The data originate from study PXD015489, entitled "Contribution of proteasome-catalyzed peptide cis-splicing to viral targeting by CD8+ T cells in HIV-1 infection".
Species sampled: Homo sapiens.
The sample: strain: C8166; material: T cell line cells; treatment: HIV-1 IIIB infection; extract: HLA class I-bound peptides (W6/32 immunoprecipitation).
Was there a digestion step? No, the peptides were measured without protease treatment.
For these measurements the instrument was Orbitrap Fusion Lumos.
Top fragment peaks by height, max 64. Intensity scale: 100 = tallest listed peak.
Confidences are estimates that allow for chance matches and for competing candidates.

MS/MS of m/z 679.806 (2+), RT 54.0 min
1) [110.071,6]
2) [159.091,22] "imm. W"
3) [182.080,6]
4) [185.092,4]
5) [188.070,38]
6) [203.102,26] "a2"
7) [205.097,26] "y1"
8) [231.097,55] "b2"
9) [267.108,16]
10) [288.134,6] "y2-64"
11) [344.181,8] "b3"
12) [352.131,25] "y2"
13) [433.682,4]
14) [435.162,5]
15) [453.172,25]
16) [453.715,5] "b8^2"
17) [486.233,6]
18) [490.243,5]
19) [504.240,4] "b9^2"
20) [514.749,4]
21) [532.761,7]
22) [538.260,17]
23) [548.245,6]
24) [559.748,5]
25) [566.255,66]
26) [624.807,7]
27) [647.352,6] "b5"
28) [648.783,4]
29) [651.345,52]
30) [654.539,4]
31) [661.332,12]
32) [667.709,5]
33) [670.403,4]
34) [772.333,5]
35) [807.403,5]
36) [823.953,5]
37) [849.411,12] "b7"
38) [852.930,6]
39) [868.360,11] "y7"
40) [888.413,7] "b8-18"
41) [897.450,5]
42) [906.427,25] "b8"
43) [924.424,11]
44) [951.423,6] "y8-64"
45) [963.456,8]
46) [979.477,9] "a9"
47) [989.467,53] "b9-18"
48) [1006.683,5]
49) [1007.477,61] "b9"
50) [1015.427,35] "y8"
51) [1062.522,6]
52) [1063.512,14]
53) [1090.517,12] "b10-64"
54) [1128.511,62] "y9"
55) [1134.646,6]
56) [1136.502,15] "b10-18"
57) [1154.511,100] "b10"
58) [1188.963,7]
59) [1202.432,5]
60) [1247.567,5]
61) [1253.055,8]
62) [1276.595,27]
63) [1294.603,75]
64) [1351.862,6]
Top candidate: TELFRDSGTM[Oxidation]W, probability 99%
Modified residues: oxidation on M10 | Elemental formula: C59H87N15O20S | Bond coverage: 8 of 10 | From protein: U3 small nucleolar RNA-associated protein 6 homolog (UTP6, Q9NYH9) | Order not shown by the fragments: T1-E2, D6-S7